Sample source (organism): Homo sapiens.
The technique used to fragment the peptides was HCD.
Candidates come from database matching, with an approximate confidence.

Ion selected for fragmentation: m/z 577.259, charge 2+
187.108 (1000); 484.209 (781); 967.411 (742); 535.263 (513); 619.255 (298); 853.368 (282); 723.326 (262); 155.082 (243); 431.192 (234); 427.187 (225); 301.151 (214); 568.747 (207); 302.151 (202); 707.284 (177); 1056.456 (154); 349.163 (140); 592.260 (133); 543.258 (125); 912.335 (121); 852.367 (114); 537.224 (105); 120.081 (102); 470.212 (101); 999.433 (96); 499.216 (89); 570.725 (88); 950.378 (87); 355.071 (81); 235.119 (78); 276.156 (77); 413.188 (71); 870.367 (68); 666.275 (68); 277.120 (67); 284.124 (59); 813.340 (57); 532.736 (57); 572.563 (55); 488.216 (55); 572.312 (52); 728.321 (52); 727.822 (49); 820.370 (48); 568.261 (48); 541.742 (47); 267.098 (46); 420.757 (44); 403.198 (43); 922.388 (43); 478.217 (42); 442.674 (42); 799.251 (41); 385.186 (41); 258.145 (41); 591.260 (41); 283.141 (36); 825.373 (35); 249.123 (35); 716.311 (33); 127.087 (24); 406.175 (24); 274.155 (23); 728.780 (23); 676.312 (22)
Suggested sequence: PGFEGMPHNPA
How sure: 99%
Molecular formula: C51H72N14O15S
Intensity explained: 76%
Residues the ladder does not order: none
Ion assignments:
187.108 (1000) "y2"; 484.209 (781) "b9 2+"; 967.411 (742) "b9"; 535.263 (513) "y5"; 619.255 (298) "b6"; 853.368 (282) "b8"; 723.326 (262) "y7"; 155.082 (243) "b2"; 431.192 (234) "b4"; 427.187 (225) "b8 2+"; 301.151 (214) "y3"; 568.747 (207) "precursor-NH3 2+"; 302.151 (202) "b3"; 707.284 (177) "n/a"; 1056.456 (154) "y10"; 349.163 (140) "int(PHN)"; 592.260 (133) "n/a"; 543.258 (125) "n/a"; 912.335 (121) "n/a"; 852.367 (114) "y8"; 537.224 (105) "n/a"; 120.081 (102) "imm F"; 470.212 (101) "n/a"; 999.433 (96) "y9"; 499.216 (89) "n/a"; 570.725 (88) "n/a"; 950.378 (87) "b9-NH3"; 355.071 (81) "n/a"; 235.119 (78) "int(PH)"; 276.156 (77) "n/a"; 413.188 (71) "b4-H2O"; 870.367 (68) "n/a"; 666.275 (68) "n/a"; 277.120 (67) "int(FE)"; 284.124 (59) "y3-NH3"; 813.340 (57) "n/a"; 532.736 (57) "b10 2+"; 572.563 (55) "n/a"; 488.216 (55) "b5"; 572.312 (52) "n/a"; 728.321 (52) "n/a"; 727.822 (49) "n/a"; 820.370 (48) "n/a"; 568.261 (48) "n/a"; 541.742 (47) "n/a"; 267.098 (46) "n/a"; 420.757 (44) "n/a"; 403.198 (43) "a4"; 922.388 (43) "n/a"; 478.217 (42) "n/a"; 442.674 (42) "n/a"; 799.251 (41) "n/a"; 385.186 (41) "n/a"; 258.145 (41) "n/a"; 591.260 (41) "a6"; 283.141 (36) "y3-H2O"; 825.373 (35) "a8"; 249.123 (35) "int(FE-CO)"; 716.311 (33) "b7"; 127.087 (24) "a2"; 406.175 (24) "n/a"; 274.155 (23) "a3"; 728.780 (23) "n/a"; 676.312 (22) "n/a"